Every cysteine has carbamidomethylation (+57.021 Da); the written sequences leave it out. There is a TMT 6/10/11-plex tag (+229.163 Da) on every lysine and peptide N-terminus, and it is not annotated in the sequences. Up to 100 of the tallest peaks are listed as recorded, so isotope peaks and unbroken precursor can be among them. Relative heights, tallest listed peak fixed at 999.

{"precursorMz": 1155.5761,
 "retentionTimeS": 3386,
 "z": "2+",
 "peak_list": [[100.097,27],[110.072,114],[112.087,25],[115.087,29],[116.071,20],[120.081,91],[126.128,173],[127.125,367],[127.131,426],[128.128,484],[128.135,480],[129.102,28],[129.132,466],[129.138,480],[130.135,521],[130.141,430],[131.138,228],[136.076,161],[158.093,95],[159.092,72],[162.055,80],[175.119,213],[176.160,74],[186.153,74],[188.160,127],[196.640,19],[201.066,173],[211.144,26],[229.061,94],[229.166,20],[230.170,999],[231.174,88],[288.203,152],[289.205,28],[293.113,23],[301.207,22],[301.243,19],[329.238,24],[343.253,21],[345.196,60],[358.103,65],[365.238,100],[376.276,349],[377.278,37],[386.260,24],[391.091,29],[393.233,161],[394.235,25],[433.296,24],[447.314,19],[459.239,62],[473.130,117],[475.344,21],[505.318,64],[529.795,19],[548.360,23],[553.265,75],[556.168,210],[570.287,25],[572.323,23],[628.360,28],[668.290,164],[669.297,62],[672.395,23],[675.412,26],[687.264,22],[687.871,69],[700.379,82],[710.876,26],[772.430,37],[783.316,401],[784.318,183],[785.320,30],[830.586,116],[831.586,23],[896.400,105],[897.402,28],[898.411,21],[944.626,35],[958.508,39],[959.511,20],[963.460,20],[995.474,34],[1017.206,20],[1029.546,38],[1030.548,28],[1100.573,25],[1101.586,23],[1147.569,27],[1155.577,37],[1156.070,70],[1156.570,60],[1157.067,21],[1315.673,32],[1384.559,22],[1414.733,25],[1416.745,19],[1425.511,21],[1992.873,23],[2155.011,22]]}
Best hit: YCDDIVNTAAWGGQLELR (near certain, 99%)
Mods: only the fixed ones | Elemental formula: C98[13C]4H157N26[15N]O32S | Theoretical neutral mass: 2309.1313 Da | Error: +2.7 ppm | Matched intensity: 73% | Bond coverage: 12 of 17 | Organism: Mus musculus | Neutral mass: 2309.138 Da | Stretches of unproven order: N7-T8, G12-E16
Annotation: 175.119: y1 | 288.203: y2 | 772.430: y7 | 958.508: y8 | 1029.546: y9 | 1100.573: y10 | 1315.673: y12 | 1414.733: y13 | 393.233: b1 | 553.265: b2 | 668.290: b3 | 783.316: b4 | 896.400: b5 | 995.474: b6 | 158.093: y1-NH3 | 365.238: a1 | 1155.577: p^2 | 391.091: internal CDD | 112.087: immonium R-NH3 | 136.076: immonium Y | 159.092: immonium W | 230.170: whole tag | 126.128: reporter | 127.125: reporter | 127.131: reporter | 128.128: reporter | 128.135: reporter | 129.132: reporter | 129.138: reporter | 130.135: reporter | 130.141: reporter | 131.138: reporter | 231.174: whole tag M+1 | 289.205: y2 M+1 | 394.235: b1 M+1 | 669.297: b3 M+1 | 784.318: b4 M+1 | 785.320: b4 M+2 | 897.402: b5 M+1 | 898.411: b5 M+2 | 959.511: y8 M+1 | 1030.548: y9 M+1 | 1156.070: p^2 M+1 | 1156.570: p^2 M+2 | 1157.067: p^2 M+3

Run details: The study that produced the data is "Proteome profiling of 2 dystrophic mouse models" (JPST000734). Species sampled: Mus musculus. Conditions of this sample: strain: C57BL/6 background; material: tibialis anterior muscle; health: mixed: healthy and Duchenne muscular dystrophy models; time: 16 weeks of age; multiplexed genotypes: wild type, mdx, mdx52 (3 mice each); fraction: IEF fraction 16. Proteolysis was carried out with trypsin. Instrument: Q Exactive; fragmentation: HCD.